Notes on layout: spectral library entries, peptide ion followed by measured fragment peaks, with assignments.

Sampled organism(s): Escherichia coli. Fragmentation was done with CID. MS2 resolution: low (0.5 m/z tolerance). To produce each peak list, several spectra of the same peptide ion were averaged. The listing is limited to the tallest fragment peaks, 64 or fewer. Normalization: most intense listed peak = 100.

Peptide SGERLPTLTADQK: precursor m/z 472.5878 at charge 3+
239.1 (2%) 240.1 (1%) 257.1 (4%) 258.2 (10%) [y2-NH3] 275.1 (16%) [y2]
276.2 (1%) 281.7 (3%) [y5++] 288.2 (1%) 320.7 (2%) 338.2 (3%) [y6++]
341.4 (1%) 353.3 (1%) 358.3 (1%) 359.3 (5%) 362.3 (2%)
371.3 (6%) [b7++] 390.2 (4%) [y3] 404.8 (4%) 409.9 (2%) 413.8 (4%)
418.8 (19%) [b8-H2O++ or y11-H2O+++] 427.9 (16%) [b8++] 430.4 (1%) 437.3 (4%) [y8++] 448.7 (1%)
451.8 (2%) 454.5 (6%) 455.4 (6%) 456.4 (1%) 457.8 (2%)
460.7 (100%) 462.3 (1%) 463.4 (2%) 464.4 (1%) 466.6 (2%)
495.8 (1%) 504.9 (4%) 513.8 (3%) [b10++] 543.3 (7%) [b5] 544.4 (2%) [b5 isotope]
553.4 (6%) 562.4 (81%) [y5] 563.4 (7%) [y5 isotope] 571.4 (10%) [b11++] 581.3 (2%)
618.4 (2%) 626.5 (2%) 627.5 (9%) [y11-H2O++] 635.5 (2%) 636.4 (4%) [y11++]
656.0 (3%) 675.3 (3%) [y6] 723.4 (1%) 741.4 (4%) [b7] 836.4 (1%)
854.4 (2%) [b8] 855.5 (1%) [b8 isotope]
How sure: 99%

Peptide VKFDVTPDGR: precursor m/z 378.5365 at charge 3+
129.2 (2%) 175.1 (1%) 222.7 (40%) [y4++] 228.2 (1%) 232.2 (4%) [y2]
251.3 (2%) 263.2 (1%) 264.2 (1%) 265.2 (1%) 273.2 (9%) [y5++]
281.2 (2%) 288.3 (1%) 295.3 (2%) [b5++] 309.2 (2%) 310.0 (2%)
313.9 (1%) 315.2 (1%) 321.3 (1%) 323.0 (5%) [y6++] 323.9 (1%)
327.7 (2%) 328.1 (1%) 331.9 (31%) 333.2 (2%) 334.3 (2%)
336.8 (22%) [b6-H2O++] 338.2 (1%) 341.9 (1%) 344.3 (1%) 345.8 (74%) [b6++ or y9+++]
347.3 (8%) [y3 or a3] 348.4 (2%) 349.5 (1%) 350.4 (6%) 351.2 (8%)
353.1 (2%) 431.8 (1%) 435.9 (1%) 444.3 (100%) [y4] 445.3 (11%) [y4 isotope]
451.9 (1%) 453.8 (4%) [y8++] 454.1 (2%) 476.3 (1%) 490.3 (2%)
493.3 (1%) 501.3 (1%) 509.1 (2%) 510.7 (1%) 518.2 (1%)
543.3 (1%) 544.2 (2%) 545.2 (3%) [y5] 562.3 (2%) 572.4 (1%)
573.3 (1%) 589.3 (12%) [b5] 590.3 (2%) [b5 isotope] 591.3 (11%) 592.3 (2%)
657.3 (4%) 672.4 (1%) 690.4 (24%) [b6] 691.4 (4%) [b6 isotope]
How sure: 99%

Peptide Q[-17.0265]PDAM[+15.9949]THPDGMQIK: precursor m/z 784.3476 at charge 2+
324.2 (3%) [b3] 367.3 (2%) 371.4 (2%) 395.2 (3%) [b4] 519.2 (2%) [y4]
529.2 (2%) 541.3 (2%) 542.2 (4%) [b5] 555.4 (2%) 576.3 (14%) [y5]
577.4 (4%) [y5 isotope] 579.3 (2%) 590.8 (5%) 613.7 (3%) 622.9 (13%) [y11++]
624.0 (2%) 625.3 (3%) [b6-H2O] 642.3 (2%) 643.3 (3%) [b6] 648.5 (2%)
651.5 (2%) 669.5 (2%) 670.4 (2%) 679.7 (2%) 680.3 (3%) [y12++]
688.3 (3%) 691.5 (2%) 698.4 (2%) 716.3 (6%) 717.3 (2%)
719.6 (2%) 721.5 (4%) 734.3 (5%) 735.4 (2%) 736.3 (2%)
740.4 (2%) 743.6 (7%) 744.5 (2%) 752.5 (100%) 753.2 (28%)
754.2 (5%) 789.4 (5%) 907.6 (2%) 925.4 (7%) [y8] 926.5 (3%) [y8 isotope]
928.4 (4%) 929.4 (2%) 992.3 (9%) [b9] 993.4 (3%) [b9 isotope] 1026.4 (5%) [y9]
1027.5 (3%) [y9 isotope] 1049.3 (3%) [b10] 1050.5 (2%) [b10 isotope] 1180.4 (3%) [b11] 1181.4 (2%) [b11 isotope]
1244.4 (2%) 1245.5 (2%) 1308.5 (6%) [b12] 1309.5 (4%) [b12 isotope] 1357.4 (2%)
1358.6 (2%) 1421.6 (4%) [b13] 1422.5 (3%) [b13 isotope] 1423.7 (2%)
How sure: 99%

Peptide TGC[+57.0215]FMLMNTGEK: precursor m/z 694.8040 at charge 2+
319.2 (13%) [b3] 333.3 (9%) [y3] 375.2 (7%) 434.3 (17%) [y4] 448.2 (7%) [b4-H2O]
466.3 (12%) [b4] 521.2 (7%) 530.3 (7%) [y5-H2O] 531.3 (11%) [y5-NH3] 548.3 (63%) [y5]
549.3 (16%) [y5 isotope] 551.2 (5%) 561.5 (5%) 579.2 (23%) [b5-H2O] 580.4 (7%)
597.2 (29%) [b5] 598.2 (8%) [b5 isotope] 601.3 (8%) 606.8 (8%) 607.5 (6%)
616.1 (51%) [y10++] 617.2 (11%) 619.8 (6%) 640.4 (11%) 642.4 (6%)
646.7 (21%) 647.5 (8%) 648.4 (6%) 660.5 (5%) 661.2 (7%) [y6-H2O]
662.4 (8%) [y6-NH3] 663.3 (6%) 664.5 (7%) 665.4 (6%) 667.7 (5%)
672.8 (9%) 674.3 (7%) 676.6 (20%) 677.5 (16%) 679.4 (100%) [y6]
680.4 (26%) [y6 isotope] 681.3 (10%) 682.4 (8%) 685.3 (17%) 685.8 (33%) [p-H2O++]
710.4 (10%) [b6] 775.4 (7%) [y7-NH3] 792.4 (90%) [y7] 793.5 (27%) [y7 isotope] 823.4 (25%) [b7-H2O]
824.3 (8%) [b7-H2O isotope] 841.3 (22%) [b7] 842.3 (9%) [b7 isotope] 843.5 (7%) 923.4 (60%) [y8]
924.5 (20%) [y8 isotope] 925.4 (9%) 938.3 (9%) [b8-NH3] 1039.4 (6%) [b9-NH3] 1056.4 (6%) [b9]
1070.5 (49%) [y9] 1071.4 (24%) [y9 isotope] 1225.4 (6%) [b11-NH3] 1242.4 (9%) [b11]
How sure: 99%